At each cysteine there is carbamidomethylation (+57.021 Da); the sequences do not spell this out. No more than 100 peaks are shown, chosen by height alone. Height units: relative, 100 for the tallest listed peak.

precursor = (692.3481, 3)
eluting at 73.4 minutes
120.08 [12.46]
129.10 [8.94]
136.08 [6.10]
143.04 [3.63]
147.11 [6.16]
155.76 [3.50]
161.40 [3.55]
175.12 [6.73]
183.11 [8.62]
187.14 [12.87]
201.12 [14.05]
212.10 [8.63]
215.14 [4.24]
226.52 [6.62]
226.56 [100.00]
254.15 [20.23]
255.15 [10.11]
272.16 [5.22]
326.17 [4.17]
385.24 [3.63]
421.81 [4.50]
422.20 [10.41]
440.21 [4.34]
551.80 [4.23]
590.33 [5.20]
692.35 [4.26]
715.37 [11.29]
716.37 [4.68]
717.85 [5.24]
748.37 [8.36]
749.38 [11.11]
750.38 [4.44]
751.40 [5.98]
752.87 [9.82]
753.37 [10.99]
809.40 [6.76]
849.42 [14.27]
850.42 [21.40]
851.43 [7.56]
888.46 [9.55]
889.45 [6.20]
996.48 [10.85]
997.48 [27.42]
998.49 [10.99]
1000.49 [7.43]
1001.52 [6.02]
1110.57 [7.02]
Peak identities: {"147.11": "y1 +K", "751.40": "y7", "888.46": "y8 +H", "1001.52": "y9 +L", "551.80": "y10 2+ +T", "752.87": "y14 2+", "809.40": "y15 2+ +L", "850.42": "b15 2+", "129.10": "y1-H2O", "440.21": "b4-H2O", "201.12": "a2", "120.08": "immonium F", "753.37": "y14 2+ M+1"}
Sequence: EVQTLADESTLHDLFGTAK - 90%
Molecular formula: C90H143N23O33
Theoretical neutral mass: 2074.0219 Da
Backbone bonds with an ion: 8 of 18
From protein: Eukaryotic peptide chain release factor GTP-binding subunit (FOMPIDRAFT_1035273, S8EHD3)
Precursor neutral mass: 2074.022 Da

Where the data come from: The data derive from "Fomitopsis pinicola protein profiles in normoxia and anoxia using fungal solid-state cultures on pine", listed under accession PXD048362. Biological source: Fomitopsis pinicola. The enzyme used for digestion was trypsin. For these measurements the instrument was Orbitrap Exploris 480.